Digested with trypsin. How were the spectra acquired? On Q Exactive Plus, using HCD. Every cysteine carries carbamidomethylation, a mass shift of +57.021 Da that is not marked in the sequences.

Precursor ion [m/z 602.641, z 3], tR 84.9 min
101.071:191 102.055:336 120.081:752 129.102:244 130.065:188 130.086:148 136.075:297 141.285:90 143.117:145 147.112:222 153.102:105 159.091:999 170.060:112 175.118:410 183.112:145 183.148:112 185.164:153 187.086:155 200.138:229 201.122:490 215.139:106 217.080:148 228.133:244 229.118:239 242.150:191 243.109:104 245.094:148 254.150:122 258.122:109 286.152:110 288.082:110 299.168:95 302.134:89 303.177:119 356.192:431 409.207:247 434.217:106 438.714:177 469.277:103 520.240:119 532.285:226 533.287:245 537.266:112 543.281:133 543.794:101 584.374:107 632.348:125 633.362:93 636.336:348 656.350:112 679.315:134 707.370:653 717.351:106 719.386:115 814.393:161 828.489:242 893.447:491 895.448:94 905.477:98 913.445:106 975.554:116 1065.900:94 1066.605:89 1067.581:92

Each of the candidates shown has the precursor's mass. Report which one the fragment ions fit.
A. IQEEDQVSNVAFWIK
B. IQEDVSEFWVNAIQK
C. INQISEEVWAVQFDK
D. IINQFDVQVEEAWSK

Chosen: C (INQISEEVWAVQFDK).

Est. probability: 0.99
Interpreted peaks: 159.091 [immonium W] | 120.081 [immonium F] | 707.370 [y6] | 893.447 [y7] | 201.122 [int IS] | 356.192 [b3] | 636.336 [y5] | 102.055 [immonium E] | 409.207 [y3] | 228.133 [b2] | 129.102 [y1-H2O] | 229.118 [int EV] | 200.138 [a2] | 147.112 [y1] | 242.150 [int QI] | 101.071 [immonium Q] | 438.714 [y7-NH3^2+] | 814.393 [b7] | 217.080 [int SE] | 130.086 [y1-NH3] | 183.112 [int IS-H2O] | 520.240 [y4-NH3] | 537.266 [y4] | 286.152 [int VW] | 258.122 [int WA] | 717.351 [y12-NH3^2+] | 243.109 [int NQ] | 469.277 [b4] | 299.168 [int AVQ] | 895.448 [b8-H2O]